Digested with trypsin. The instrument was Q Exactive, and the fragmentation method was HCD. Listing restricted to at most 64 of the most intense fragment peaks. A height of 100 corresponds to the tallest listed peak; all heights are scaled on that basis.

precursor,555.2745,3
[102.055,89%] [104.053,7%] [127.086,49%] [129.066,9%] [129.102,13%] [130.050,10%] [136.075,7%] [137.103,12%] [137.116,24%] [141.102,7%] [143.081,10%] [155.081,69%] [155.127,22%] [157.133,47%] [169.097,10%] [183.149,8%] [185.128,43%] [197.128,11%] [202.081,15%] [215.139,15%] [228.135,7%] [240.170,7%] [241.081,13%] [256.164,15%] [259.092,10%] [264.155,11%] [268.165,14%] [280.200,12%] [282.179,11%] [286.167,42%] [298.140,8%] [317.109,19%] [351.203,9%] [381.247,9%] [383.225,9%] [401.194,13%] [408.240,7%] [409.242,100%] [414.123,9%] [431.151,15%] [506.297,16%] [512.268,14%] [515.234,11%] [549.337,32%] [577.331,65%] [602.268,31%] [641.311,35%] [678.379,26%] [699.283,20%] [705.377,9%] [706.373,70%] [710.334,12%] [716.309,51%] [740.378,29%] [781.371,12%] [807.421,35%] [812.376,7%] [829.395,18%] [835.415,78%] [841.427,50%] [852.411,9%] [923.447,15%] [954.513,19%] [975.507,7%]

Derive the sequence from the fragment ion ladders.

Converting the precursor at m/z 555.2745 (3+) to neutral mass gives 1662.802 Da.

The y series is read from the C-terminus and starts from water plus a proton (19.018):
y1 155.127: +136.109 = K(+8.01)
y2 286.167: +131.040 = M
y3 401.194: +115.027 = D
y4 515.234: +114.040 = N
y5 602.268: +87.034 = S
y6 716.309: +114.041 = N
y7 829.395: +113.086 = L/I
End of the y ladder to MH+: 834.41 = a gap, left open

b ions read from the N-terminal end; the starting point is a proton (1.007):
b? 280.200: +279.193 = a gap, left open
b? 409.242: +129.042 = E
b? 506.297: +97.055 = P
b? 577.331: +71.034 = A
b? 706.373: +129.042 = E
b? 835.415: +129.042 = E

That gives [gap 279.193]EPAEELNSNDMK[Label:13C(6)15N(2)]; these steps do not settle the rest. Mass does not tell L from I, so L stands for either.

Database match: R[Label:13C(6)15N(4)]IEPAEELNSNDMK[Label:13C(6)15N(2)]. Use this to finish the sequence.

279.193 Da is R[Label:13C(6)15N(4)]I, whose residues add up to 279.193.
Its calculated mass is 1662.800 Da, and the precursor gives 1662.802.

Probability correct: 0.99
Fragment matches: 409.24 (b3); 102.06 (imm. E); 835.42 (b7); 706.37 (b6); 577.33 (b5); 716.31 (y6); 286.17 (y2); 807.42 (a7); 549.34 (a5); 602.27 (y5); 678.38 (a6); 137.12 (y1-H2O); 155.13 (y1); 699.28 (y6-NH3); 317.11 (internal SND); 829.40 (y7); 506.30 (b4); 431.15 (internal NSND); 401.19 (y3); 280.20 (b2); 515.23 (y4); 381.25 (a3); 298.14 (internal EPA); 104.05 (imm. M)